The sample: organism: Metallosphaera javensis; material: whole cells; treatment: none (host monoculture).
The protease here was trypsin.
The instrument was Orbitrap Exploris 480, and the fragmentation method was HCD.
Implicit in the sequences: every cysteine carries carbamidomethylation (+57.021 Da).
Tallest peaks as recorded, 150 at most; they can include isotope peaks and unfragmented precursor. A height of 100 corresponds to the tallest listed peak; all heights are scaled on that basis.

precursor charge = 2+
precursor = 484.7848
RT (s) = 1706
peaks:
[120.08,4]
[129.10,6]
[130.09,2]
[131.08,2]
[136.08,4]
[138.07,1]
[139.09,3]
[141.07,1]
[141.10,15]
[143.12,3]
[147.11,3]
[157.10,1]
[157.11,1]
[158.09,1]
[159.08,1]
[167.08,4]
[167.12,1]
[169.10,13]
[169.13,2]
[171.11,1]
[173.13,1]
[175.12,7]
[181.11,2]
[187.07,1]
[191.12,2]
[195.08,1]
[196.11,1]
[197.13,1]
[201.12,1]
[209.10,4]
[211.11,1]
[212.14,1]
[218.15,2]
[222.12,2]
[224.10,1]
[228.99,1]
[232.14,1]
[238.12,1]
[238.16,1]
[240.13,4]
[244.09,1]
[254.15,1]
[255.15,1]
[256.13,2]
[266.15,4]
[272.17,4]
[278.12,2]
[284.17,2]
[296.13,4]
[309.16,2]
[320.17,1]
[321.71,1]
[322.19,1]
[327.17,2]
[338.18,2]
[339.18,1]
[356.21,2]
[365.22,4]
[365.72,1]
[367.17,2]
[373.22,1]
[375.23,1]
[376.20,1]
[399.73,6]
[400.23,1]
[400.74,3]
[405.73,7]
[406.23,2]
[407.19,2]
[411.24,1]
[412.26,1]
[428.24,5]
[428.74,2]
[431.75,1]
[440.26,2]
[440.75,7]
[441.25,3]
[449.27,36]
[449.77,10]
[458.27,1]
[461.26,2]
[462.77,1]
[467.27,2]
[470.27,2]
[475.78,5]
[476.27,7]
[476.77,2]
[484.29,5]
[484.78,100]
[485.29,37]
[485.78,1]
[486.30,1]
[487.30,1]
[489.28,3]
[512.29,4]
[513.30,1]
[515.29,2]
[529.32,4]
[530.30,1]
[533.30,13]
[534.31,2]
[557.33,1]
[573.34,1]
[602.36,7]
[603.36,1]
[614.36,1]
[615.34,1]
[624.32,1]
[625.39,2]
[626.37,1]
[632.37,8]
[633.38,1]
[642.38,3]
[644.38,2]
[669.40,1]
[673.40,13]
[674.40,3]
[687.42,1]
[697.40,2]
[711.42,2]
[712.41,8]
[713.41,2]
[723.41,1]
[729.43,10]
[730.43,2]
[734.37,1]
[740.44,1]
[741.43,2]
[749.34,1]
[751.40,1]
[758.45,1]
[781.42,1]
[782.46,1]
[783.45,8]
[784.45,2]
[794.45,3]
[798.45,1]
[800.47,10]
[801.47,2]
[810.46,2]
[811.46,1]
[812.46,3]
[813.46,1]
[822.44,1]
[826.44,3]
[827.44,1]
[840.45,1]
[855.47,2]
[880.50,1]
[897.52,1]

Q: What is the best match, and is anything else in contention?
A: {"APASITRPR": "near certain"}

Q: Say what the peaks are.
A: y1 = 175.12 | y2 = 272.17 | y4 = 529.32 | y5²⁺ = 321.71 | y6 = 729.43 | y6²⁺ = 365.22 | y7 = 800.47 | y7²⁺ = 400.74 | y8 = 897.52 | y8²⁺ = 449.27 | b2 = 169.10 | b3 = 240.13 | b4 = 327.17 | b7 = 697.40 | b8 = 794.45 | y1-H2O = 157.11 | y1-NH3 = 158.09 | y2-NH3 = 255.15 | y3-NH3 = 411.24 | y4-NH3 = 512.29 | y6-H2O = 711.42 | y6-NH3 = 712.41 | y7-H2O = 782.46 | y7-NH3 = 783.45 | y8-NH3 = 880.50 | y8-NH3²⁺ = 440.75 | b3-H2O = 222.12 | b4-H2O = 309.16 | a2 = 141.10 | a3 = 212.14 | a7 = 669.40 | prec-H2O²⁺ = 475.78 | prec-NH3²⁺ = 476.27 | prec²⁺ = 484.78 | int(AS-CO) = 131.08 | int(AS-H2O) = 141.07 | int(AS) = 159.08 | int(SI-CO) = 173.13 | int(SI) = 201.12 | int(PAS-H2O) = 238.12 | int(PAS) = 256.13 | int(SITR) = 458.27 | y6²⁺+i = 365.72 | y8-NH3²⁺+i = 441.25 | y8²⁺+i = 449.77 | prec-NH3²⁺+i = 476.77 | prec²⁺+i = 485.29 | prec²⁺+2i = 485.78 | y4-NH3+i = 513.30 | y6-NH3+i = 713.41 | y6+i = 730.43 | y7-NH3+i = 784.45 | y7+i = 801.47

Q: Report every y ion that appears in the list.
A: y1, y2, y4, y5, y6, y7 and y8.

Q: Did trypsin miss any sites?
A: None present.

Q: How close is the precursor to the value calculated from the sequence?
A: The error is -1.3 ppm, given a calculated m/z of 484.7854.

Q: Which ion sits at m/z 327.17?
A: At m/z 327.17: b4, corresponding to the first 4 residues (APAS), charge 1+.